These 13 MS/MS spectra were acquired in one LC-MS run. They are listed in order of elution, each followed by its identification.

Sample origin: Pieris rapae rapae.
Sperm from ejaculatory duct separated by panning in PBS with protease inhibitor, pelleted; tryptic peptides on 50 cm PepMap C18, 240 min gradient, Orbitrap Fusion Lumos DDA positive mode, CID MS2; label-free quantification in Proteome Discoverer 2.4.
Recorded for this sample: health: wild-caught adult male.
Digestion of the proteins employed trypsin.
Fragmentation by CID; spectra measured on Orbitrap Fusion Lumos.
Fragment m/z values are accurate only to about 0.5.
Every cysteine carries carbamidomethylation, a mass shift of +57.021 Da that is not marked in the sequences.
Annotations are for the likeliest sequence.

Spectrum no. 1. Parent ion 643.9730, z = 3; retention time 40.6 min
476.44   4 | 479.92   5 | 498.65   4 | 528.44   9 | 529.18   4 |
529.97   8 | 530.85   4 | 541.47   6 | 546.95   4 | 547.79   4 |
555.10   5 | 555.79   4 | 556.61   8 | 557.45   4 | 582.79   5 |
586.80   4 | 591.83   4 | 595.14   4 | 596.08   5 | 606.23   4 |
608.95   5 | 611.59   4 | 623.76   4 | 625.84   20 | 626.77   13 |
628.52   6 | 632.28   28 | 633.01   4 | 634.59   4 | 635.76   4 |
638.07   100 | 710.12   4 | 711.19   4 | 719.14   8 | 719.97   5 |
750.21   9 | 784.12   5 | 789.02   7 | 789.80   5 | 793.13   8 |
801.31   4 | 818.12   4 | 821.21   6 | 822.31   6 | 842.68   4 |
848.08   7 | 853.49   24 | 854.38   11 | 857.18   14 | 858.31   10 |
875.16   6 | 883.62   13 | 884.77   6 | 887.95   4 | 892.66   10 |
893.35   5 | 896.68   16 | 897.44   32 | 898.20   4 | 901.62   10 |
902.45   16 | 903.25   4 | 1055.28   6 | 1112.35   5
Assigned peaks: 750.21 [y6] | 821.21 [y7 +A] | 1055.28 [y9 +PH] | 528.44 [y9²⁺] | 1112.35 [y10 +G] | 853.49 [y15²⁺] | 896.68 [y16²⁺ +S] | 818.12 [b7] | 875.16 [b8 +G] | 793.13 [b14²⁺] | 892.66 [b16²⁺ +QA] | 857.18 [b15²⁺ or b8-H2O] | 883.62 [b16-H2O²⁺ or b16-NH3²⁺] | 638.07 [p-H2O³⁺]
Top hit: HSETTYVGPHAEQFQAK
Est. probability: 0.99
Chemical formula: C85H124N24O28
Calculated mass: 1928.9017 Da
Observed mass: 1928.897 Da

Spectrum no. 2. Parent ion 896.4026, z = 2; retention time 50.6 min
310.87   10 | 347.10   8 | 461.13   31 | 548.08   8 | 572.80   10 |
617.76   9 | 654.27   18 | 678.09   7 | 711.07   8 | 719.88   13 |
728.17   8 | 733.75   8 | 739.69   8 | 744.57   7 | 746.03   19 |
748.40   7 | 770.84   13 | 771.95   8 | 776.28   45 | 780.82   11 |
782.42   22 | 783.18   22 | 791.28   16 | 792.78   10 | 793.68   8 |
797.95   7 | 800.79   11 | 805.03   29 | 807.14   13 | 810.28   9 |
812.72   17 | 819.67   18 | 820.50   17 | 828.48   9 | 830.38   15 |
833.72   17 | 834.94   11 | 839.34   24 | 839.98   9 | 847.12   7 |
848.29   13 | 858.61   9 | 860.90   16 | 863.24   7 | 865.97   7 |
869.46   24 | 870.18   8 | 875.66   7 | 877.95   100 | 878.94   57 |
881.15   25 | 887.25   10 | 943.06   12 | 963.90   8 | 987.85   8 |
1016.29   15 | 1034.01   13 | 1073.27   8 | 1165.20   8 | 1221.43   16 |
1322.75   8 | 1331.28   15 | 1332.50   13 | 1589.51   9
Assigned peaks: 461.13 [y4] | 548.08 [y5 +S] | 776.28 [y8 +GGN] | 1221.43 [y12] | 860.90 [y17²⁺] | 1016.29 [b10] | 347.10 [y3-NH3] | 887.25 [p-H2O²⁺]
Top hit: AIVDATGCEVGGNSPCGK
Est. probability: 0.90
Chemical formula: C71H118N22O28S2
Calculated mass: 1790.7927 Da
Source protein: NADH dehydrogenase [ubiquinone] flavoprotein 2, mitochondrial (PIBRA_LOCUS9264, A0A9P0TJN1)
Observed mass: 1790.791 Da

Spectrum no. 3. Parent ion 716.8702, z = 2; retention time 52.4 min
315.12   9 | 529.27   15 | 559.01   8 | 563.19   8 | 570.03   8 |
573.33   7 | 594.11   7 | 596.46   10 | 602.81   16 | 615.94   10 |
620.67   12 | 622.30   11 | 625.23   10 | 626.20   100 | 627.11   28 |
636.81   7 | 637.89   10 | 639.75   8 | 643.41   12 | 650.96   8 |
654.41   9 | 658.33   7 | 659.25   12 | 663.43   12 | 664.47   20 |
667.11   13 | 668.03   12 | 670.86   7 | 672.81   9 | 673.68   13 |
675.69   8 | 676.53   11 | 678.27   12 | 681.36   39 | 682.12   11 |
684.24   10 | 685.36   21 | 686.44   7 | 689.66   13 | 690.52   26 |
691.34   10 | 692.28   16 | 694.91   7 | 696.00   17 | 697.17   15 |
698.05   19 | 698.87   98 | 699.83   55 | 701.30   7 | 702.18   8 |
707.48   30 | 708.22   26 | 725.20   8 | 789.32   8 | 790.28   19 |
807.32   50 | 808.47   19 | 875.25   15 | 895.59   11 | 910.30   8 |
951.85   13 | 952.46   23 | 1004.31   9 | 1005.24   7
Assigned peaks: 529.27 [y4] | 626.20 [y5 +P] | 725.20 [y6 +V] | 910.30 [y8 +AN] | 594.11 [b6] | 807.32 [b8 +NV] | 789.32 [b8-H2O] | 790.28 [b8-NH3] | 627.11 [y5 M+1] | 808.47 [b8 M+1]
Top hit: SPPQLANVPPPCR
Est. probability: 0.99
Chemical formula: C62H101N19O18S
Calculated mass: 1431.7293 Da
Observed mass: 1431.726 Da

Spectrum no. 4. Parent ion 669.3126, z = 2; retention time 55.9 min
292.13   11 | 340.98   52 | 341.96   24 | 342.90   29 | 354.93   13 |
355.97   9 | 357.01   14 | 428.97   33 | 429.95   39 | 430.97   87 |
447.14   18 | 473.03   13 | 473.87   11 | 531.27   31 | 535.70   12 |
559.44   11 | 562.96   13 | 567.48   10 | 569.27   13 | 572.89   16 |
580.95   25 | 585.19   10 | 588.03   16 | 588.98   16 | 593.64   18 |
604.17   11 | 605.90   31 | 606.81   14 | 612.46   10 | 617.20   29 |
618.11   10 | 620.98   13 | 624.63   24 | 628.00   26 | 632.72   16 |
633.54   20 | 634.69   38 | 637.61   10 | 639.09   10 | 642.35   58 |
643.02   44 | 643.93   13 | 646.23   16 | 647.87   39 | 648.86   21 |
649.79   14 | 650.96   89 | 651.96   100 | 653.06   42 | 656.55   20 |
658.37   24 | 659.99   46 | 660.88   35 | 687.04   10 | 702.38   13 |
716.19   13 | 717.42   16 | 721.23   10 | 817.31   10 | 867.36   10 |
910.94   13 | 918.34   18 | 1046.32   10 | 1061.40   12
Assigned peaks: 617.20 [y5] | 817.31 [y7 +TV] | 918.34 [y8 +T] | 292.13 [b2 +CM] | 721.23 [b6] | 604.17 [b5-H2O] | 659.99 [p-H2O²⁺] | 618.11 [y5 M+1]
Top hit: CMQTTVAELER
Est. probability: 0.90
Chemical formula: C53H92N16O20S2
Calculated mass: 1336.6115 Da
Observed mass: 1336.611 Da

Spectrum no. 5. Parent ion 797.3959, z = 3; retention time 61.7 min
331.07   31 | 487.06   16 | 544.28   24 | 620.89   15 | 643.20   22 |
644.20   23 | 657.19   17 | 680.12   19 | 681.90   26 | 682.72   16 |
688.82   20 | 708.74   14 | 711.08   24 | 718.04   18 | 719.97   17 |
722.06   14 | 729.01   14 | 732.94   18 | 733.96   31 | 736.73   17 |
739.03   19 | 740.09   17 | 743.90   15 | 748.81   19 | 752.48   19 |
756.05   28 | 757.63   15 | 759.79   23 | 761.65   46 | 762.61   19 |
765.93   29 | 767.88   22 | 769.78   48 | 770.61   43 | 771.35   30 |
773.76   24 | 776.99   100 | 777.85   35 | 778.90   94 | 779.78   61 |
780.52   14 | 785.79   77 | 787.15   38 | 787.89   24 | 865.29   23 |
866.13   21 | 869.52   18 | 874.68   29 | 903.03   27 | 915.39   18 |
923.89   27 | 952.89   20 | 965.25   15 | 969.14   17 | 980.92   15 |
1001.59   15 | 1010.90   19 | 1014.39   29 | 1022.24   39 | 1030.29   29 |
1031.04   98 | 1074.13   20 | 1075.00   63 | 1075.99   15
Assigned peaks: 331.07 [y3 +SPK] | 544.28 [y6 +GGV] | 643.20 [y7 +V] | 1014.39 [y11] | 739.03 [y15²⁺] | 688.82 [b12²⁺] | 767.88 [b14²⁺ +GT] | 874.68 [b16²⁺ +NV] | 923.89 [b17²⁺ +V] | 980.92 [b19²⁺ +GG] | 1074.13 [b21²⁺ +VS]
Top hit: QGTFHSQQALDYGTNVVGGVSPK
Est. probability: 0.90
Chemical formula: C104H160N30O35
Calculated mass: 2389.1662 Da
Observed mass: 2389.166 Da

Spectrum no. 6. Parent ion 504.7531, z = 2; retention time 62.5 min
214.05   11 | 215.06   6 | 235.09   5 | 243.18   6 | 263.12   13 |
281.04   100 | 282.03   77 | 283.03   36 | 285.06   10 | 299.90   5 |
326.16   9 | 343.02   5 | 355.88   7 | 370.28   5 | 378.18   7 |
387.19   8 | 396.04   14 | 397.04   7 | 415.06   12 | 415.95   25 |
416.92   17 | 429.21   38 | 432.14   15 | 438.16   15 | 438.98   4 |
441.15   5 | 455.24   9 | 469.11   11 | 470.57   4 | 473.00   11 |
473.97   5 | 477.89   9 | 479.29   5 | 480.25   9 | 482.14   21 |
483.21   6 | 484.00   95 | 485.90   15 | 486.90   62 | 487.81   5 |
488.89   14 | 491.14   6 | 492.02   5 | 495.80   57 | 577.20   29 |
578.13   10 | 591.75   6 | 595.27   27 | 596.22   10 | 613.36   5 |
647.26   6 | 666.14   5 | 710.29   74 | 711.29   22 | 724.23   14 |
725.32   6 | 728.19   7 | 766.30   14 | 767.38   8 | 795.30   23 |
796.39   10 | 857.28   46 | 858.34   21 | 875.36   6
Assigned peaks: 281.04 [y2 +FD] | 396.04 [y3 +D] | 766.30 [y6 +TRI] | 243.18 [b2 +EI] | 613.36 [b5 +TRI] | 728.19 [b6 +D] | 875.36 [b7 +F] | 263.12 [y2-H2O] | 378.18 [y3-H2O] | 491.14 [y4-H2O] | 647.26 [y5-H2O] | 326.16 [b3-H2O] | 482.14 [b4-H2O] | 595.27 [b5-H2O] | 710.29 [b6-H2O] | 495.80 [p-H2O²⁺] | 596.22 [b5-H2O M+1] | 767.38 [y6 M+1]
Top hit: EITRIDFD
Est. probability: 0.95
Chemical formula: C44H69N11O16
Calculated mass: 1007.4924 Da
Observed mass: 1007.492 Da

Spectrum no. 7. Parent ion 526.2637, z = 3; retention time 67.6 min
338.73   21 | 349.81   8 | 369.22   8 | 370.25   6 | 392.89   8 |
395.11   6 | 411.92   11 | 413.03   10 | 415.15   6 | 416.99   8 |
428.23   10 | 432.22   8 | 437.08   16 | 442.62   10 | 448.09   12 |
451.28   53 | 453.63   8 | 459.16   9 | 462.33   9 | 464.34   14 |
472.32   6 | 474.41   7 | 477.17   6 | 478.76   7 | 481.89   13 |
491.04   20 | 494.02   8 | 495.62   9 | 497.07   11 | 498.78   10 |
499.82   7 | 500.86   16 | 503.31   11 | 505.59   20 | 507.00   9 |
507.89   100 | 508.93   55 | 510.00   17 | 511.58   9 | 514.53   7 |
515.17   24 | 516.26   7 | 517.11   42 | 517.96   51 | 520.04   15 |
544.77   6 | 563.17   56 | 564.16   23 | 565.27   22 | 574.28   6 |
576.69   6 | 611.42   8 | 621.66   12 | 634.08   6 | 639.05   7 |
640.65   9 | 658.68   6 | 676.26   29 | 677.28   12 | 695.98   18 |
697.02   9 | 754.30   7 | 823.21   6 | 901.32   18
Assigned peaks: 448.09 [y3 +CIR] | 563.17 [y4 +D] | 676.26 [y5 +I] | 823.21 [y6 +F] | 695.98 [y11²⁺] | 428.23 [b4] | 754.30 [b7 +PND] | 901.32 [b8 +F] | 451.28 [b8²⁺] | 507.89 [b9²⁺ +I] | 564.16 [y4 M+1] | 677.28 [y5 M+1]
Top hit: GELKPNDFIDCIR
Est. probability: 0.99
Chemical formula: C68H109N19O22S
Calculated mass: 1575.7715 Da
Source protein: Glycerol-3-phosphate dehydrogenase [NAD(+)] (PIBRA_LOCUS11802, A0A9P0XI32)
Observed mass: 1575.769 Da

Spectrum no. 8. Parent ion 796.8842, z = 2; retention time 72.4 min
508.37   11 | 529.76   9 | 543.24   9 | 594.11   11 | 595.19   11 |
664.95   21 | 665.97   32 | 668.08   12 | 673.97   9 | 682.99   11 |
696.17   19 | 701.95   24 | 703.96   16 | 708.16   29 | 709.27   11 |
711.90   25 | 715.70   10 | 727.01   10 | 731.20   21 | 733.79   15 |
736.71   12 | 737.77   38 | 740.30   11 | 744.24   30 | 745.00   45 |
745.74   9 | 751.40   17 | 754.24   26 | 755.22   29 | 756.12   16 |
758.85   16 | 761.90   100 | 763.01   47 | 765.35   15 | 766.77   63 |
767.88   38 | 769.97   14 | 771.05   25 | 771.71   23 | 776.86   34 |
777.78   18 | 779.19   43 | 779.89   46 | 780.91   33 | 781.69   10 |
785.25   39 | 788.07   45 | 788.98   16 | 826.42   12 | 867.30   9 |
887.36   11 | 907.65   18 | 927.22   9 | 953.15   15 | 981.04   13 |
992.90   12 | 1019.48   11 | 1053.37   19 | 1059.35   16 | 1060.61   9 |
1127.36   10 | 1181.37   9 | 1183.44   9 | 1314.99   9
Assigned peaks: 594.11 [y5] | 754.24 [y6 +C] | 867.30 [y7 +I] | 1053.37 [y8 +W] | 1181.37 [y9 +Q] | 1127.36 [b10] | 788.07 [p-H2O²⁺]
Top hit: NPSIQWICGAYQR
Est. probability: 0.90
Chemical formula: C70H105N21O20S
Calculated mass: 1591.7565 Da
Observed mass: 1591.754 Da

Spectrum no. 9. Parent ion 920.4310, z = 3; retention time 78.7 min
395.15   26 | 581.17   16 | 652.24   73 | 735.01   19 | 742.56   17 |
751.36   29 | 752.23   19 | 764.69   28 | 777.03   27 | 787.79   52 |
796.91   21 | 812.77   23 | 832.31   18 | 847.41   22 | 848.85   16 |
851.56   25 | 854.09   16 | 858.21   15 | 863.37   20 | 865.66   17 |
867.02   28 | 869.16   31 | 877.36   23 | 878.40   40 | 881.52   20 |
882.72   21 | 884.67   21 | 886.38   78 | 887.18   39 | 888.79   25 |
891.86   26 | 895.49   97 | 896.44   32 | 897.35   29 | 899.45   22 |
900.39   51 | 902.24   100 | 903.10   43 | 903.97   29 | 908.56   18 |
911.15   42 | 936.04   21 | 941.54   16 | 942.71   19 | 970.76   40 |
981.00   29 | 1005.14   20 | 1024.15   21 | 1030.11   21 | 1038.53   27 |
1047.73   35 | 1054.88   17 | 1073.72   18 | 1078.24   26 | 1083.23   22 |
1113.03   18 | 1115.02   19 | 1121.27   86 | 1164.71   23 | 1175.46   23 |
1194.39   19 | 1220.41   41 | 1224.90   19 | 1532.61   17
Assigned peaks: 395.15 [y3 +GYR] | 581.17 [y5 +SV] | 652.24 [y6 +A] | 751.36 [y7 +V] | 942.71 [y17²⁺] | 1047.73 [y19²⁺ +PN] | 847.41 [b14²⁺] | 1005.14 [b17²⁺ +EGE] | 1054.88 [b18²⁺ +V] | 863.37 [y8-NH3]
Top hit: YKFPEPNPFVSEEEEGEVASVGYR
Est. probability: 0.90
Chemical formula: C125H179N29O42
Calculated mass: 2758.2762 Da
Source protein: Eukaryotic translation initiation factor 3 subunit D (PIBRA_LOCUS2418, A0A9P0T5D9)
Observed mass: 2758.271 Da

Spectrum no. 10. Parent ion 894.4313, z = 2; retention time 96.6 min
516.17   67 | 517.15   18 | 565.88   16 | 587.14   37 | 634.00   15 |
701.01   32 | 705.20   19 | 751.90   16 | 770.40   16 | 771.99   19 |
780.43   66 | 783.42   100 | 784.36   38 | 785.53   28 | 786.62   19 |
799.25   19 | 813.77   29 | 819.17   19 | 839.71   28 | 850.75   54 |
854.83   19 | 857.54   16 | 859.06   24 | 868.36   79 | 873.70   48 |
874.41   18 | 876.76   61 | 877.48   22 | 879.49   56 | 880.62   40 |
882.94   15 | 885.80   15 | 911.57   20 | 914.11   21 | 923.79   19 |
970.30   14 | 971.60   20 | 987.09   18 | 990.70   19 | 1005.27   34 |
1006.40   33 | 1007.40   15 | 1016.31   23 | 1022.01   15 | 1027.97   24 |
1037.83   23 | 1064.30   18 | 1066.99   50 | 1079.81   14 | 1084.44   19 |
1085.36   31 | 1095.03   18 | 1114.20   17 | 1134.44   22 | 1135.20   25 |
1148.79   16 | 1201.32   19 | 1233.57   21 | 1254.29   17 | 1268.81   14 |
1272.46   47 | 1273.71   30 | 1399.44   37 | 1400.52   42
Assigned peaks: 516.17 [y4] | 587.14 [y5 +A] | 783.42 [y7 +PV] | 1084.44 [y9 +DW] | 1399.44 [y12 +PAF] | 780.43 [y13²⁺ +C] | 819.17 [b7] | 1005.27 [b8 +W] | 1201.32 [b10 +PV] | 1272.46 [b11 +A] | 517.15 [y4 M+1] | 784.36 [y7 M+1]
Top hit: LDCPAFDWPVAPFPR
Est. probability: 0.99
Chemical formula: C85H118N20O21S
Calculated mass: 1786.8501 Da
Observed mass: 1786.848 Da

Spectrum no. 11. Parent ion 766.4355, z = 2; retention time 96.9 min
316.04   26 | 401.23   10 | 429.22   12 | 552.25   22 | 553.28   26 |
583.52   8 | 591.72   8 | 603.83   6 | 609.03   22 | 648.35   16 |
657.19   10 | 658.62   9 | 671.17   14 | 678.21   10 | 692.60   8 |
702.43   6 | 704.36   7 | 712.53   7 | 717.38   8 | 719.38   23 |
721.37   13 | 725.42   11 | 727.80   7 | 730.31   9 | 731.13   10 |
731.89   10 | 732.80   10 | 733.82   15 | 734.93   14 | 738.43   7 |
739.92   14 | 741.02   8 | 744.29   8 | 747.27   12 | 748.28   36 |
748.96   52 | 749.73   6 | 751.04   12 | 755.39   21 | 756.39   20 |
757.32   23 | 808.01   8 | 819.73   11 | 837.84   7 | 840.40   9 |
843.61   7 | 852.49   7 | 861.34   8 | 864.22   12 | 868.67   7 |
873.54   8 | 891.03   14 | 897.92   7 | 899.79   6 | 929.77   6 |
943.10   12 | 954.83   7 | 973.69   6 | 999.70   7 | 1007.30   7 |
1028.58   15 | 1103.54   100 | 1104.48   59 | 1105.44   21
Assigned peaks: 401.23 [y3 +LLR] | 1103.54 [y10] | 552.25 [y10²⁺] | 609.03 [y11²⁺ +L] | 316.04 [b3 +LMA] | 429.22 [b4 +L] | 757.32 [p-H2O²⁺] | 1104.48 [y10 M+1]
Top hit: LMALPGSYIGQLLR
Est. probability: 0.90
Chemical formula: C70H118N18O18S
Calculated mass: 1530.8592 Da
Observed mass: 1530.856 Da

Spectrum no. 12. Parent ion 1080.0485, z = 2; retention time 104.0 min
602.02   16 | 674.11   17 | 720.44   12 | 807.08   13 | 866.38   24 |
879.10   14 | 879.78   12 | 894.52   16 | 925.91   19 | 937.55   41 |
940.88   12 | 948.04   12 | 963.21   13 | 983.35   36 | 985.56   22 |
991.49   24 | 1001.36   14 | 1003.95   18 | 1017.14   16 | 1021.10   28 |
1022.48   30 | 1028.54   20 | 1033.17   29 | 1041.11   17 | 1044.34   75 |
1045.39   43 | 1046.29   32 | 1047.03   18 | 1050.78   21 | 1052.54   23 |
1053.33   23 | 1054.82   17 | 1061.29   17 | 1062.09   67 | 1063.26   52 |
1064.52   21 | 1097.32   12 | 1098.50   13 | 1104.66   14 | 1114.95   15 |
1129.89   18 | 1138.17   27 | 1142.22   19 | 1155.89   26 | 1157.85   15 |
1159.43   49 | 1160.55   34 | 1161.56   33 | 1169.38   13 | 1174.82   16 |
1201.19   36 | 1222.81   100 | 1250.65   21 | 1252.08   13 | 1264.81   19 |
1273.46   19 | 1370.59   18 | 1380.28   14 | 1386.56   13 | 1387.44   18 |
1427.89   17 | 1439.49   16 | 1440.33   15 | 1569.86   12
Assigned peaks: 720.44 [y6] | 1044.34 [y9 +PQV] | 1159.43 [y10 +D] | 1386.56 [y12 +NL] | 674.11 [b6] | 1098.50 [b10-NH3] | 1045.39 [y9 M+1] | 1160.55 [y10 M+1]
Top hit: GGWMELVNLDPQVQANLFK
Est. probability: 0.90
Chemical formula: C98H151N25O28S
Calculated mass: 2158.0881 Da
Source protein: alanine transaminase (PIBRA_LOCUS9335, A0A9P0TQG0)
Observed mass: 2158.082 Da

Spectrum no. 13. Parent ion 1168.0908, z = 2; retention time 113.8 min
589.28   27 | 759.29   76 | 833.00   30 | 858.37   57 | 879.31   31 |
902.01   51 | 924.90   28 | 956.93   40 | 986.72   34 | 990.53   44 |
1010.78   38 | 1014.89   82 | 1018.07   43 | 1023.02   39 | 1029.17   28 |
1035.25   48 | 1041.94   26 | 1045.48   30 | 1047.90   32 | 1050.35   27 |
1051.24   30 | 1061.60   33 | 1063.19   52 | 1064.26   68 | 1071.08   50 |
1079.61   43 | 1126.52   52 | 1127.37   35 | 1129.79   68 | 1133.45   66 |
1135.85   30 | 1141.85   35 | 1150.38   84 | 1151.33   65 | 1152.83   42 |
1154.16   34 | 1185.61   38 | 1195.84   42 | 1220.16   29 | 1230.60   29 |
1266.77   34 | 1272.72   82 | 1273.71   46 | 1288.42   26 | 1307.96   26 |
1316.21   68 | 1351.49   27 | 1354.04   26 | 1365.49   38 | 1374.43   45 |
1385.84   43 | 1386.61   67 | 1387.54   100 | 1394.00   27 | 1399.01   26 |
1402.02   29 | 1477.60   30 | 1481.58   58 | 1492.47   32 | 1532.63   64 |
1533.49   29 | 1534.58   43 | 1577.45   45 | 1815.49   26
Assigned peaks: 589.28 [y6] | 759.29 [y8 +GL] | 858.37 [y9 +V] | 1185.61 [y12 +DLV] | 1272.72 [y13 +S] | 1385.84 [y14 +L] | 1532.63 [y15 +F] | 1063.19 [b9] | 1150.38 [b10 +S] | 1477.60 [b13 +DLV] | 1151.33 [b10 M+1] | 1273.71 [y13 M+1] | 1533.49 [y15 M+1]
Top hit: WGDTDDLFLSDLVVGLSAGQVK
Est. probability: 0.90
Chemical formula: C105H163N25O35
Calculated mass: 2334.1743 Da
Observed mass: 2334.167 Da